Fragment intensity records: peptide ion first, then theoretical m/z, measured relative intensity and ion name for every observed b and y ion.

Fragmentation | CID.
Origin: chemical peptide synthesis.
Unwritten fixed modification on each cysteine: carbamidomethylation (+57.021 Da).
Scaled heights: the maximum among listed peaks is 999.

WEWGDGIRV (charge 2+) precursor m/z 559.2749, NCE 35
274.1874[130] "y2"
316.1292[400] "b2"
387.2714[20] "y3"
401.7140[30] "y7^2"
444.2929[220] "y4"
466.2352[10] "y8^2"
500.7354[180] "b8^2"
502.2085[130] "b3"
616.3413[370] "y6"
674.2569[50] "b5"
802.4206[999] "y7"
844.3624[40] "b7"
931.4632[40] "y8"

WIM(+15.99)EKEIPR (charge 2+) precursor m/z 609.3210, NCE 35
175.1190[20] "y1"
272.1717[699] "y2"
300.1707[140] "b2"
321.7003[20] "y5^2"
385.2558[380] "y3"
386.2216[70] "y6^2"
417.1967[10] "b6^2"
447.2061[130] "b3"
459.7393[999] "y7^2"
514.2984[430] "y4"
516.2813[330] "y8^2"
522.2651[20] "b8^2"
576.2487[160] "b4"
642.3933[400] "y5"
704.3436[60] "b5"
771.4359[370] "y6"
833.3862[180] "b6"
918.4713[649] "y7"
946.4703[210] "b7"
1031.5554[40] "y8"
1043.5231[30] "b8"

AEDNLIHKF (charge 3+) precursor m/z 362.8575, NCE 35
166.0863[20] "y1"
201.0870[180] "b2"
216.1237[20] "y3^2"
272.6657[20] "y4^2"
294.1812[20] "y2"
316.1139[10] "b3"
386.2292[70] "y6^2"
430.1569[20] "b4"
431.2401[120] "y3"
443.7427[999] "y7^2"
508.2640[250] "y8^2"
543.2409[70] "b5"
544.3242[50] "y4"

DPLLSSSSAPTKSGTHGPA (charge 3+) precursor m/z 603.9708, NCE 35
213.0870[10] "b2"
244.1292[10] "y3"
326.1711[180] "b3"
439.2551[160] "b4"
476.7460[70] "y10^2"
482.2358[30] "y5"
512.2645[40] "y11^2"
526.2871[60] "b5"
539.2573[20] "y6"
555.7805[40] "y12^2"
592.8115[70] "b12^2"
626.2892[20] "y7"
642.8126[180] "y14^2"
686.3286[999] "y15^2"
742.8706[460] "y16^2"
783.8915[30] "b16^2"
787.3832[10] "b8"
799.4127[140] "y17^2"
812.4023[30] "b17^2"
860.9286[20] "b18^2"
952.4847[30] "y10"

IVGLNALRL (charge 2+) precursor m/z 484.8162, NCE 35
213.1598[270] "b2"
270.1812[80] "b3"
288.2030[100] "y2"
378.7400[30] "y7^2"
383.2653[110] "b4"
401.2871[90] "y3"
419.2689[380] "b8^2"
428.2742[140] "y8^2"
472.3242[80] "y4"
497.3082[20] "b5"
568.3453[30] "b6"
586.3671[300] "y5"
681.4294[30] "b7"
699.4512[40] "y6"
756.4727[999] "y7"
837.5305[20] "b8"
855.5411[40] "y8"

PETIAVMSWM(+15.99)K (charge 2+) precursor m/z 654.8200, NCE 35
227.1026[209] "b2"
294.1482[55] "y2"
328.1503[230] "b3"
349.6537[22] "y5^2"
399.1879[44] "y6^2"
441.2344[165] "b4"
480.2275[198] "y3"
491.2484[44] "y8^2"
512.2715[296] "b5"
541.7723[176] "y9^2"
567.2595[604] "y4"
606.2936[99] "y10^2"
611.3399[615] "b6"
698.3000[955] "y5"
742.3804[198] "b7"
797.3685[790] "y6"
829.4124[110] "b8"
868.4056[999] "y7"
981.4896[274] "y8"
1015.4918[44] "b9"
1082.5374[724] "y9"
1162.5271[99] "b10"
1211.5798[66] "y10"

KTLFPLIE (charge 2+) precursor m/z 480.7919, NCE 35
148.0604[230] "y1"
230.1499[10] "b2"
261.1445[180] "y2"
294.1812[10] "b5^2"
343.2340[100] "b3"
350.7232[30] "b6^2"
374.2286[30] "y3"
407.2653[320] "b7^2"
471.2813[969] "y4"
490.3024[400] "b4"
587.3552[20] "b5"
618.3497[130] "y5"
700.4392[390] "b6"
731.4338[30] "y6"
813.5233[999] "b7"
832.4815[20] "y7"

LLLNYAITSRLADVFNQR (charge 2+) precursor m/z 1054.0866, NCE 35
417.2205[20] "y3"
559.8069[10] "y9^2"
564.2889[41] "y4"
617.3657[10] "b5"
663.3573[999] "y5"
665.3981[92] "b12^2"
688.4028[10] "b6"
745.9073[10] "y13^2"
772.4457[10] "b14^2"
778.3842[51] "y6"
827.4390[31] "y14^2"
849.4213[41] "y7"
884.4604[10] "y15^2"
902.5346[10] "b8"
941.0025[31] "y16^2"
962.5054[51] "y8"
997.5446[10] "y17^2"
1118.6066[10] "y9"
1145.6677[41] "b10"
1258.7518[20] "b11"
1306.6863[10] "y11"
1329.7889[41] "b12"
1444.8158[846] "b13"
1543.8843[41] "b14"
1690.9526[20] "b15"
1804.9956[20] "b16"
1933.0542[20] "b17"

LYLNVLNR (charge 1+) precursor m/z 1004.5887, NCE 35
289.1619[10] "y2"
390.2387[80] "b3"
402.2459[70] "y3"
501.3144[310] "y4"
504.2816[270] "b4"
603.3501[999] "b5"
615.3573[260] "y5"
716.4341[370] "b6"
728.4413[350] "y6"
830.4771[170] "b7"
891.5047[120] "y7"

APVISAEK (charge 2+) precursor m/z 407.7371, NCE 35
147.1128[10] "y1"
169.0972[160] "b2"
268.1656[100] "b3"
323.6921[90] "y6^2"
347.1925[30] "y3"
372.2185[999] "y7^2"
381.2496[60] "b4"
434.2245[210] "y4"
468.2816[10] "b5"
547.3086[350] "y5"
646.3770[480] "y6"
668.3614[30] "b7"
743.4298[40] "y7"